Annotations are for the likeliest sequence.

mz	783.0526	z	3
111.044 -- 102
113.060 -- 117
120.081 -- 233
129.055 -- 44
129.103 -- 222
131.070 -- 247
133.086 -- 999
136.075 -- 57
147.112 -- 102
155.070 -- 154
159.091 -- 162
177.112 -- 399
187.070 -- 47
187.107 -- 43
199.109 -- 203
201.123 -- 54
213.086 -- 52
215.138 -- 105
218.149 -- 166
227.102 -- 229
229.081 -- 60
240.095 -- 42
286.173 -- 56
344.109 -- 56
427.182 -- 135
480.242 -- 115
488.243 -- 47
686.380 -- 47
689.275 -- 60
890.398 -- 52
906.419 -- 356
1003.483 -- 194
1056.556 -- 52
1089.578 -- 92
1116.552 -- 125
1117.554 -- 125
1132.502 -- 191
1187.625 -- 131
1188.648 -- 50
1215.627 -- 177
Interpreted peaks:
mz,ion
147.112,y1
218.149,y2
480.242,y4
906.419,y8
1132.502,y10
890.398,b7
1003.483,b8
1116.552,b9
1215.627,b10
129.103,y1-H2O
201.123,a2
427.182,int PDVD
689.275,int PDVDFD
120.081,immonium F
1117.554,b9+i
Ranking:
1. LDNEFDRLIVPEPDVDFDAK: 90%
Monoisotopic mass: 2346.1380 Da
Bonds covered: 8 of 19
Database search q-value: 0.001
Organism: Homo sapiens
Neutral mass: 2346.136 Da

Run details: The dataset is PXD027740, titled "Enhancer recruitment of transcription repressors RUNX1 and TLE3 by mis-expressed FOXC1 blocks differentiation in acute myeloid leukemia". Organism(s): Homo sapiens. The digesting enzyme was trypsin. The instrument was Q Exactive, and the fragmentation method was HCD.